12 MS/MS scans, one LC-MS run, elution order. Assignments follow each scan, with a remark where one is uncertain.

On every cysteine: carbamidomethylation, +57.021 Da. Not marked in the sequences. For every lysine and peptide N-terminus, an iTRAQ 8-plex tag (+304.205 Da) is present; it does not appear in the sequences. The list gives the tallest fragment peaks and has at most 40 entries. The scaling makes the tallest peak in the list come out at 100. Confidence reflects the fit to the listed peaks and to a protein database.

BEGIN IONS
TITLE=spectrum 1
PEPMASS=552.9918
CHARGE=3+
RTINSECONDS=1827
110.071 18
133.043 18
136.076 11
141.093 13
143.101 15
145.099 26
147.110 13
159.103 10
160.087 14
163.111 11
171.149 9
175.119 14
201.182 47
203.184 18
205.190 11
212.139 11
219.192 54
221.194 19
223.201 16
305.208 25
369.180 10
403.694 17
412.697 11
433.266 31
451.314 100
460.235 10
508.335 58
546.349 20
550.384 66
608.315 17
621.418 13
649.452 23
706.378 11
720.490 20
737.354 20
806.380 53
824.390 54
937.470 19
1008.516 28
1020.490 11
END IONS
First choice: SSEESIAVVK, probability 99%
PTMs: only the fixed ones
Error: -1.2 ppm
Bond coverage: 7 of 9
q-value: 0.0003
Residues whose order the peaks leave open: S1-E3
Fragment assignments: 305.21 = tag ion; 451.31 = y1; 550.38 = y2; 608.32 = b3; 649.45 = y3; 720.49 = y4; 737.35 = b4; 806.38 = b5-18; 824.39 = b5; 937.47 = b6; 1008.52 = b7

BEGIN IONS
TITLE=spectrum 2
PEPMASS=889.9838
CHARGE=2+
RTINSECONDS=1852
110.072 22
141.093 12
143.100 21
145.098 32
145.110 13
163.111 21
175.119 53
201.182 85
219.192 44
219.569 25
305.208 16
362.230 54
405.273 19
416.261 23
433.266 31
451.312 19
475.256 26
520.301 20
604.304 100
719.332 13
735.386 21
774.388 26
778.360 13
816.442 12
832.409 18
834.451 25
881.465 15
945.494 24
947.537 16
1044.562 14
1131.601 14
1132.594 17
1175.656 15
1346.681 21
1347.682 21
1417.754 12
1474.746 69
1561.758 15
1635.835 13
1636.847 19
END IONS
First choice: GASQSVILDEQATR, probability 99%
PTMs: only the fixed ones
Error: +3.0 ppm
Bond coverage: 11 of 13
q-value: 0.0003
Residues whose order the peaks leave open: Q11-T13
Fragment assignments: 175.12 = y1; 362.23 = b1; 405.27 = a2; 433.27 = b2; 475.26 = y4; 520.30 = b3; 604.30 = y5; 719.33 = y6; 735.39 = b5; 816.44 = b6-18; 832.41 = y7; 834.45 = b6; 881.47 = parent-17^2+; 945.49 = y8; 947.54 = b7; 1044.56 = y9; 1131.60 = y10; 1175.66 = b9; 1346.68 = y12; 1347.68 = y12 isotope; 1417.75 = y13

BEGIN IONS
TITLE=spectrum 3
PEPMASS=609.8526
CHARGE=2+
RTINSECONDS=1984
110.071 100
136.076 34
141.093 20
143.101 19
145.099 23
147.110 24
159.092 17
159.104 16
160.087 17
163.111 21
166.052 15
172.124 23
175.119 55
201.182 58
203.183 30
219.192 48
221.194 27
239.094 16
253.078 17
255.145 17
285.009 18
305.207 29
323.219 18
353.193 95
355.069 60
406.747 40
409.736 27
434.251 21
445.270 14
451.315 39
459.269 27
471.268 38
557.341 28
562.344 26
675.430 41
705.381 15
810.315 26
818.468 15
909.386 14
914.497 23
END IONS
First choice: EIDSVVPR, probability 90%
PTMs: only the fixed ones
Error: -1.3 ppm
Bond coverage: 3 of 7
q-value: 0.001
Residues whose order the peaks leave open: I2-D3, S4-P7
Fragment assignments: 175.12 = y1; 255.15 = y2-17; 434.25 = b1; 557.34 = y5

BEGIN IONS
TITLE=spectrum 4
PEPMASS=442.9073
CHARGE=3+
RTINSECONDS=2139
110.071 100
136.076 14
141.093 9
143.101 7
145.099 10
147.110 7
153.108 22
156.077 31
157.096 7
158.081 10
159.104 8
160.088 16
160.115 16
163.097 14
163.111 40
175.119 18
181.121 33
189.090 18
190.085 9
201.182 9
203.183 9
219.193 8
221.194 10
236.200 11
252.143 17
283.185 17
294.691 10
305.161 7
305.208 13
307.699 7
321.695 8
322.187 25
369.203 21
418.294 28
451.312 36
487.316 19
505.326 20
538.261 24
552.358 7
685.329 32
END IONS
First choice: LSHFSEFR, probability 99%
PTMs: only the fixed ones
Error: -2.6 ppm
Bond coverage: 6 of 7
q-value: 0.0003
Residues whose order the peaks leave open: S5-E6
Fragment assignments: 110.07 = imm. H; 175.12 = y1; 305.16 = y2-17; 321.70 = b3^2+; 322.19 = y2; 418.29 = b1; 487.32 = b2-18; 505.33 = b2; 538.26 = y4; 685.33 = y5

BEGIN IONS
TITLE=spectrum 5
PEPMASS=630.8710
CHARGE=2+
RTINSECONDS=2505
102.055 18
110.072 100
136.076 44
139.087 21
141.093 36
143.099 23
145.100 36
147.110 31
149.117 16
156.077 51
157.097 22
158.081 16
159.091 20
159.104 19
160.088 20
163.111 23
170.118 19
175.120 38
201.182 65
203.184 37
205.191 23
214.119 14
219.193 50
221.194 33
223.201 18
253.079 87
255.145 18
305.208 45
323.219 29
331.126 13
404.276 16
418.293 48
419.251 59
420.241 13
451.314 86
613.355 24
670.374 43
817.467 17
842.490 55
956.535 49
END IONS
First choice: NPFVNLPR, probability 65% or NATWVIPR, probability 25%
Fragment assignments (top candidate): 175.12 = y1; 255.15 = y2-17; 419.25 = b1; 842.49 = y7

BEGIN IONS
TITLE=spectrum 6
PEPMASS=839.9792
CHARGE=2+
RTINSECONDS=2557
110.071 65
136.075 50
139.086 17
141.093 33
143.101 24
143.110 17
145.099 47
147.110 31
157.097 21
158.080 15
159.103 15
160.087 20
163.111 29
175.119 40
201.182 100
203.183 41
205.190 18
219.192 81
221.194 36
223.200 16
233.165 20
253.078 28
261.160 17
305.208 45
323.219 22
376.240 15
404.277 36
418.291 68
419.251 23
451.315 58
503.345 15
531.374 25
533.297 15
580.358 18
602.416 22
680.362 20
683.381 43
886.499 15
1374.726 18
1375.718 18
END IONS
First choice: NNFLSGFSGK, probability 90%
PTMs: only the fixed ones
Error: +8.3 ppm
Bond coverage: 5 of 9
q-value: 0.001
Residues whose order the peaks leave open: S5-G9
Fragment assignments: 419.25 = b1; 451.32 = y1; 533.30 = b2; 680.36 = b3; 886.50 = y6

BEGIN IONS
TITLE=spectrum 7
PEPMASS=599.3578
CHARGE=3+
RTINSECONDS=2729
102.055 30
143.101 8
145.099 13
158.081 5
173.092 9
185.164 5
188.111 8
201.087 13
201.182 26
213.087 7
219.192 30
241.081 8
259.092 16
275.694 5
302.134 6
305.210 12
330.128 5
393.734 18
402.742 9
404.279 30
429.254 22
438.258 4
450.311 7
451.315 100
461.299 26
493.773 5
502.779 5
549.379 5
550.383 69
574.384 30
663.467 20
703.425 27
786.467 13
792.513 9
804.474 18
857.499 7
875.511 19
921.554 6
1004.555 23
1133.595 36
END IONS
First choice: VGIETAEELVK, probability 99%
PTMs: only the fixed ones
Error: -2.0 ppm
Bond coverage: 10 of 10
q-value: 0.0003
Residues whose order the peaks leave open: none
Fragment assignments: 102.06 = imm. E; 173.09 = int(TA); 201.09 = int(AE); 241.08 = int(EE-18); 259.09 = int(EE); 275.69 = y2^2+; 302.13 = int(ETA); 305.21 = tag ion; 330.13 = int(AEE); 404.28 = b1; 451.32 = y1; 461.30 = b2; 550.38 = y2; 574.38 = b3; 663.47 = y3; 703.43 = b4; 786.47 = b5-18; 792.51 = y4; 804.47 = b5; 857.50 = b6-18; 875.51 = b6; 921.55 = y5; 1004.56 = b7; 1133.60 = b8

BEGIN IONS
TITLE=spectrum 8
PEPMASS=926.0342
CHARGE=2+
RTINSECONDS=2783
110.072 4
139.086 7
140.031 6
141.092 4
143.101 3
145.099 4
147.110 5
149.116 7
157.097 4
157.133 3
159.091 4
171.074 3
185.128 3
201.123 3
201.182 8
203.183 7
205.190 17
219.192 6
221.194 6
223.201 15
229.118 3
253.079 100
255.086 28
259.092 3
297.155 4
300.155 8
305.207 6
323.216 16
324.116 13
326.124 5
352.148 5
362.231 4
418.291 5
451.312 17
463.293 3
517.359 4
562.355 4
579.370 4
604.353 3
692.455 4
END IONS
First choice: GTPWQLLDQGK, probability 55% or GGHGTAFLNLQK, probability 10%
Fragment assignments (top candidate): 159.09 = imm. W; 362.23 = b1; 451.31 = y1

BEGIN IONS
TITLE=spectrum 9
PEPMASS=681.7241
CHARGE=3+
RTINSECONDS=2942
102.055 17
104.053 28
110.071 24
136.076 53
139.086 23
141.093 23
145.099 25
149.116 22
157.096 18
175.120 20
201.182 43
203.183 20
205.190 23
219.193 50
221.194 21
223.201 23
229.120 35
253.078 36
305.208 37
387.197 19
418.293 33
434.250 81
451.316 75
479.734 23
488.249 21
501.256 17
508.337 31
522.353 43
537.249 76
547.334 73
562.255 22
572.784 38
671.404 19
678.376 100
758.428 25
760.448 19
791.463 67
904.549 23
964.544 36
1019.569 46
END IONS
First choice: LVQDFGLESEVAK, probability 90%
PTMs: only the fixed ones
Error: -0.2 ppm
Bond coverage: 5 of 12
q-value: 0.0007
Residues whose order the peaks leave open: V2-D4, F5-G6, L7-V11
Fragment assignments: 102.06 = imm. E; 418.29 = b1; 451.32 = y1; 522.35 = y2; 760.45 = b4; 964.54 = b6

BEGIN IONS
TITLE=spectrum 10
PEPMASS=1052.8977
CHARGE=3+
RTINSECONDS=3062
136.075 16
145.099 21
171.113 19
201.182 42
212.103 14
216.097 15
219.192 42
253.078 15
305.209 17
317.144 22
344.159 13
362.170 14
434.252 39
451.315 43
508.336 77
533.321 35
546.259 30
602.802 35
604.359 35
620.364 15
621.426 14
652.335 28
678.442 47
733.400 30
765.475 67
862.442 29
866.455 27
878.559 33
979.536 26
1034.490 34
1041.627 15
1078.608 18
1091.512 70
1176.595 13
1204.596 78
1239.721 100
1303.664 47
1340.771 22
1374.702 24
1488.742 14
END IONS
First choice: EVAEEGDGLVAGGLSQTPTYLSGLGK, probability 99%
PTMs: only the fixed ones
Error: -3.1 ppm
Bond coverage: 20 of 25
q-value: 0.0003
Residues whose order the peaks leave open: G6-D7, L14-Q16, P18-T19
Fragment assignments: 136.08 = imm. Y; 171.11 = int(VA); 216.10 = int(SQ); 305.21 = tag ion; 317.14 = int(SQT); 344.16 = int(PTY-18); 362.17 = int(PTY); 434.25 = b1; 451.32 = y1; 508.34 = y2; 533.32 = b2; 604.36 = b3; 620.36 = y9^2+; 621.43 = y3; 678.44 = y4; 733.40 = b4; 765.48 = y5; 862.44 = b5; 878.56 = y6; 1034.49 = b7; 1041.63 = y7; 1091.51 = b8; 1176.60 = a9; 1204.60 = b9; 1239.72 = y9; 1303.66 = b10; 1340.77 = y10; 1374.70 = b11; 1488.74 = b13

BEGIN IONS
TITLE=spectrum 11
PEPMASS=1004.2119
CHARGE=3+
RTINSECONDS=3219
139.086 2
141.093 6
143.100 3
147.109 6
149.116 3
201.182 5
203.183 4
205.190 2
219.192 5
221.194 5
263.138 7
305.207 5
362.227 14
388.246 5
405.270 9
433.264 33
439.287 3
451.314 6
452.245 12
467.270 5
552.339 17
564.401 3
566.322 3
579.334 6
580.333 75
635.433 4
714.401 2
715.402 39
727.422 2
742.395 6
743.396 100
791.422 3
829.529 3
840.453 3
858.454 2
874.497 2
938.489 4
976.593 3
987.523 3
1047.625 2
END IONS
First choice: M[Oxidation]PLEFPTAEGLTDQLAFGHALK, probability 90%
PTMs: oxidation on M1
Error: +1.4 ppm
Bond coverage: 9 of 21
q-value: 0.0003
Residues whose order the peaks leave open: P2-E4, P6-L15, G18-H19
Fragment assignments: 451.31 = y1; 452.25 = b1; 564.40 = y2; 635.43 = y3; 727.42 = b4-64; 791.42 = b4; 829.53 = y5; 874.50 = b5-64; 938.49 = b5; 976.59 = y6; 1047.63 = y7

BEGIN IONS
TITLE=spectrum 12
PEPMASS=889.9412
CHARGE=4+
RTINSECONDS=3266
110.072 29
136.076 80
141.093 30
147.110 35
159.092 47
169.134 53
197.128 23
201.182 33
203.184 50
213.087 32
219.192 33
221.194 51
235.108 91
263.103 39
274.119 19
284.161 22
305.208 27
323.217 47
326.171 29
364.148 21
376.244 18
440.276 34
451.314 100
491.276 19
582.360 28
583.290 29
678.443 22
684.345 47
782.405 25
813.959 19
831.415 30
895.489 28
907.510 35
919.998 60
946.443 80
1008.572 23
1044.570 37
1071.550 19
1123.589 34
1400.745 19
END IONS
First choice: DFTYDPVSWGDMPDLINELHNDNIK, probability 90%
PTMs: only the fixed ones
Error: -2.4 ppm
Bond coverage: 10 of 24
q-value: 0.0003
Residues whose order the peaks leave open: D1-Y4, P6-W9, G10-M12, P13-D14, N17-L19, N21-D22, N23-I24
Fragment assignments: 110.07 = imm. H; 136.08 = imm. Y; 159.09 = imm. W; 284.16 = int(PVS); 326.17 = int(PDL); 451.31 = y1; 678.44 = y3; 813.96 = y11^2+; 831.42 = b4; 907.51 = y5; 920.00 = y13^2+; 946.44 = b5; 1044.57 = y6; 1071.55 = y16^2+; 1400.75 = y9

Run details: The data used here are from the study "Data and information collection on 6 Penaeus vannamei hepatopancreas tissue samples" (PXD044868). Sample species: Penaeus vannamei. The sample: material: hepatopancreas; treatment: white spot syndrome virus infection; time: 12 h post infection. The proteins underwent trypsin digestion. MS instrument: Q Exactive HF.